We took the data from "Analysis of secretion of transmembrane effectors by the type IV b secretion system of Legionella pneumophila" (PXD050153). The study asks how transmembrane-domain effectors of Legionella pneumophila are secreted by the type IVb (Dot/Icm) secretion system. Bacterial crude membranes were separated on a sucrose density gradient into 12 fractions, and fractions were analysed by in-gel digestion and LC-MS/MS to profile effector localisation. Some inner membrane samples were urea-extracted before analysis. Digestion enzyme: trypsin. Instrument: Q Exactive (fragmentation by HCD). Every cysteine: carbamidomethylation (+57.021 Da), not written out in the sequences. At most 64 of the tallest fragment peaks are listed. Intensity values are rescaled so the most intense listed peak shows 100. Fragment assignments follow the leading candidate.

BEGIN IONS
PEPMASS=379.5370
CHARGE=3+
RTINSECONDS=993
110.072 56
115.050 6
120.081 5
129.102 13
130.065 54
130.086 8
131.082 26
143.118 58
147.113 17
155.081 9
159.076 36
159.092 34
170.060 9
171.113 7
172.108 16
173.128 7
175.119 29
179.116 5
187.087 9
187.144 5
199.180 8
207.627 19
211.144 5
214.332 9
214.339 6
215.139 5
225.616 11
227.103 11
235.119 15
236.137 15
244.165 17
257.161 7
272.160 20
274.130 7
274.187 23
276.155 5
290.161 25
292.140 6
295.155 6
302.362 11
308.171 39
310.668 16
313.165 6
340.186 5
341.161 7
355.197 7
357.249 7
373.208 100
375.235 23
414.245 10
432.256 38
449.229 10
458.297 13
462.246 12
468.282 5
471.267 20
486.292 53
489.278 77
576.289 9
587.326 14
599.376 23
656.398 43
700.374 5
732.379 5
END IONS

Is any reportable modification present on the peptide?
No, there is none to report.

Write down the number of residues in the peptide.
11 residues long.

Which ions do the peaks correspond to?
m/z 175.119: y1
m/z 274.187: y2
m/z 375.235: y3
m/z 432.256: y4
m/z 489.278: y5
m/z 732.379: y7
m/z 171.113: b2
m/z 308.171: b3
m/z 462.246: b5
m/z 257.161: y2-NH3
m/z 179.116: y3-H2O 2+
m/z 414.245: y4-H2O
m/z 207.627: y4-H2O 2+
m/z 471.267: y5-H2O
m/z 236.137: y5-H2O 2+
m/z 290.161: b3-H2O
m/z 143.118: a2
m/z 115.050: internal GG
m/z 131.082: internal GT-CO
m/z 155.081: internal PG
m/z 159.076: internal GT
m/z 235.119: internal HP
m/z 292.140: internal HPG
m/z 341.161: internal PGW
m/z 110.072: immonium H
m/z 159.092: immonium W

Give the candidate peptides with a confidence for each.
GIHPGWGGTVR, 99%

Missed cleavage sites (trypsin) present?
No missed sites.